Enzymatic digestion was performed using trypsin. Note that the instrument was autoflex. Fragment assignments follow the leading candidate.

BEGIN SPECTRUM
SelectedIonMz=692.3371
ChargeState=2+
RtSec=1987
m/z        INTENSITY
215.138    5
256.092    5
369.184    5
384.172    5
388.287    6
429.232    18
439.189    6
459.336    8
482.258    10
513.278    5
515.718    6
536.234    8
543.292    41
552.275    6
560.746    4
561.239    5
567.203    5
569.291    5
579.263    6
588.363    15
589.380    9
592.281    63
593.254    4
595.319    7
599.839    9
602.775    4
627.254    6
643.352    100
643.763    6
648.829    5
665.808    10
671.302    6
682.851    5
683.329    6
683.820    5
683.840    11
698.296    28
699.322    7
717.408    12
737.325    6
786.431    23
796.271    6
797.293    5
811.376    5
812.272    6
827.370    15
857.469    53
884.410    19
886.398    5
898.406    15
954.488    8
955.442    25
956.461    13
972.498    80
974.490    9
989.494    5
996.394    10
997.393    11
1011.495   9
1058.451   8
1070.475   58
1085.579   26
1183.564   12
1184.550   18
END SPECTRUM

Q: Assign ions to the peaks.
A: y3 = 388.287; y4 = 459.336; y5 = 588.363; y6 = 717.408; y7 = 884.410; y8 = 955.442; y9 = 1070.475; y10 = 1183.564; y10++ = 592.281; y11++ = 648.829; b4 = 429.232; b9 = 996.394; y7-H3PO4 = 786.431; y8-H3PO4 = 857.469; y9-H3PO4 = 972.498; y10-H3PO4 = 1085.579; y10-H3PO4++ = 543.292; y11-H3PO4++ = 599.839; b5-H2O = 482.258; b6-H3PO4 = 569.291; b8-H3PO4 = 827.370; b9-H3PO4 = 898.406; b10-H3PO4 = 1011.495; p-H3PO4++ = 643.352; p-H2O++ = 683.329; p-NH3++ = 683.820; b9 13C = 997.393

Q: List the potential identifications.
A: SLLDAS[+79.9663]EEAIKK, very high, 99%

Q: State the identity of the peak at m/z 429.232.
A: m/z 429.232 corresponds to b4, i.e. the first 4 residues (SLLD), charge 1+.

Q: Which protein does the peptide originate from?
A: Vinculin (VCL, P18206), residues 721 to 732.

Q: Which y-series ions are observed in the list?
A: y3, y4, y5, y6, y7, y8, y9, y10 and y11.

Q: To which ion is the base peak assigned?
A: You are looking at p-H3PO4++ at m/z 643.352, which corresponds to the whole peptide after loss of phosphoric acid.